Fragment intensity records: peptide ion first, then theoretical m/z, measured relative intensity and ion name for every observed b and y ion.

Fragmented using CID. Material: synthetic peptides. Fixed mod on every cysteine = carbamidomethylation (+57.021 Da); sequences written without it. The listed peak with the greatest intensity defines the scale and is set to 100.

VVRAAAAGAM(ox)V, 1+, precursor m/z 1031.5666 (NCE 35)
355.25 6 b3+
426.28 3 b4+
464.22 3 y5+
497.32 3 b5+
535.25 2 y6+
568.36 6 b6+
606.29 1 y7+
639.39 7 b7+
677.33 2 y8+
767.45 10 b9+
833.43 11 y9+
914.49 19 b10+
932.50 100 y10+

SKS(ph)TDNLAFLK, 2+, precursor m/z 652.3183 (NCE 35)
216.13 51 b2+
260.20 18 y2+
296.20 5 y5++
353.22 6 y6++
357.13 4 b6++
383.13 4 b3+
407.27 55 y3+
410.73 2 y7++
413.67 3 b7++
449.19 3 b8++
461.26 3 y8++
478.30 33 y4+
484.18 7 b4+
522.72 22 b9++
544.75 18 y9++
579.27 19 b10++
591.39 44 y5+
599.21 100 b5+
608.80 32 y10++
705.43 98 y6+
713.25 10 b6+
820.46 25 y7+
826.33 13 b7+
897.37 23 b8+
921.50 65 y8+
1044.44 25 b9+
1088.50 72 y9+
1157.52 26 b10+

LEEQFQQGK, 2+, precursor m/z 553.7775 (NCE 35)
204.13 13 y2+
243.13 47 b2+
332.19 22 y3+
368.19 1 y6++
372.18 12 b3+
432.71 16 y7++
460.25 26 y4+
497.24 7 y8++
500.24 25 b4+
607.32 37 y5+
647.30 12 b5+
735.38 30 y6+
775.36 14 b6+
864.42 100 y7+
903.42 15 b7+
960.44 3 b8+
993.46 4 y8+

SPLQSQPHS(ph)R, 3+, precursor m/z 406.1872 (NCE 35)
171.56 4 y2++
175.12 19 y1+
185.09 13 b2+
240.09 2 y3++
288.62 5 y4++
298.18 48 b3+
342.12 7 y2+
352.65 16 y5++
396.16 40 y6++
426.23 8 b4+
438.22 4 b8++
460.19 45 y7++
479.18 8 y3+
513.27 100 b5+
516.73 46 y8++
521.72 10 b9++
565.26 6 y9++
576.23 1 y4+
641.33 16 b6+
791.32 2 y6+

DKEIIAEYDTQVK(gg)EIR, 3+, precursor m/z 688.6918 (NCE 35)
209.13 4 y3++
244.13 7 b2+
288.20 33 y2+
330.20 5 y4++
373.17 13 b3+
379.73 15 y5++
400.21 3 b7++
417.25 37 y3+
443.76 4 y6++
486.26 32 b4+
494.28 54 y7++
539.26 4 b9++
551.80 13 y8++
589.78 11 b10++
599.34 48 b5+
633.33 46 y9++
653.81 16 b11++
659.38 100 y4+
670.38 41 b6+
697.85 6 y10++
703.35 5 b12++
733.37 41 y11++
758.45 51 y5+
789.91 33 y12++
799.42 32 b7+
824.41 14 b13++
846.45 40 y13++
886.51 20 y6+
888.94 24 b14++
910.97 76 y14++
945.48 22 b15++
962.48 9 b8+
975.02 4 y15++
987.56 13 y7+
1077.51 16 b9+
1102.59 8 y8+
1178.56 7 b10+
1265.65 6 y9+
1306.62 9 b11+
1394.69 1 y10+
1405.68 10 b12+
1647.82 1 b13+

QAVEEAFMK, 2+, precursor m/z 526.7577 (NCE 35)
200.10 8 b2+
248.63 2 y4++
278.15 26 y2+
299.17 12 b3+
313.15 2 y5++
377.68 7 y6++
425.22 47 y3+
427.21 40 y7++
428.21 3 b4+
462.73 5 y8++
496.26 75 y4+
557.26 3 b5+
625.30 85 y5+
628.29 2 b6+
754.34 100 y6+
775.36 10 b7+
853.41 39 y7+
906.40 7 b8+
924.45 8 y8+

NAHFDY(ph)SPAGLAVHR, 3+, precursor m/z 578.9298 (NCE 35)
175.12 8 y1+
186.09 2 b2+
206.13 3 y3++
235.61 3 b4++
241.65 10 y4++
298.19 8 y5++
312.18 15 y2+
323.15 10 b3+
326.70 32 y6++
362.22 3 y7++
411.25 87 y3+
414.64 15 b6++
454.26 10 y9++
458.16 8 b7++
470.21 13 b4+
482.28 85 y4+
506.68 27 b8++
542.20 23 b9++
570.71 100 b10++
585.24 5 b5+
595.37 18 y5+
627.25 35 b11++
633.29 13 y11++
652.39 82 y6+
662.77 12 b12++
706.82 38 y12++
712.31 12 b13++
723.43 18 y7+
775.35 32 y13++
780.84 18 b14++
810.87 3 y14++
820.48 8 y8+
828.27 10 b6+
907.51 3 y9+
915.30 30 b7+
1012.36 2 b8+
1083.39 10 b9+
1140.41 13 b10+

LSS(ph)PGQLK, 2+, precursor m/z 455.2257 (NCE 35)
147.11 8 y1+
201.12 33 b2+
223.14 1 y4++
260.20 17 y2+
271.67 6 y5++
355.17 5 y6++
368.12 40 b3+
388.26 13 y3+
398.68 7 y7++
522.20 2 b5+
542.33 100 y5+
650.25 6 b6+
709.33 53 y6+
763.34 3 b7+
796.36 31 y7+

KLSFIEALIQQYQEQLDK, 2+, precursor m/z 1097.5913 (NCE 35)
375.22 4 y3+
476.29 3 b4+
503.28 11 y4+
508.31 2 b9++
572.34 3 b10++
589.37 13 b5+
590.29 4 y9++
632.33 13 y5+
636.37 2 b11++
646.83 2 y10++
703.37 2 y11++
717.90 3 b12++
718.41 16 b6+
738.89 2 y12++
760.38 16 y6+
781.93 7 b13++
789.45 21 b7+
803.41 3 y13++
846.45 4 b14++
859.95 2 y14++
902.53 56 b8+
910.48 4 b15++
923.45 41 y7+
933.49 3 y15++
967.03 11 b16++
977.00 3 y16++
1015.62 100 b9+
1024.54 18 b17++
1033.54 20 y17++
1051.51 48 y8+
1143.68 34 b10+
1179.56 74 y9+
1271.74 27 b11+
1292.65 82 y10+
1405.73 49 y11+
1434.80 22 b12+
1476.77 52 y12+
1562.86 14 b13+
1605.81 39 y13+
1691.90 13 b14+
1718.90 14 y14+
1819.96 7 b15+
1865.96 4 y15+
1933.04 6 b16+
1953.00 7 y16+

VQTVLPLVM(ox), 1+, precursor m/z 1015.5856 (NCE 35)
475.26 100 y4+
541.33 4 b5+
588.34 22 y5+
638.39 4 b6+
687.41 4 y6+
751.47 18 b7+
788.46 5 y7+
850.54 56 b8+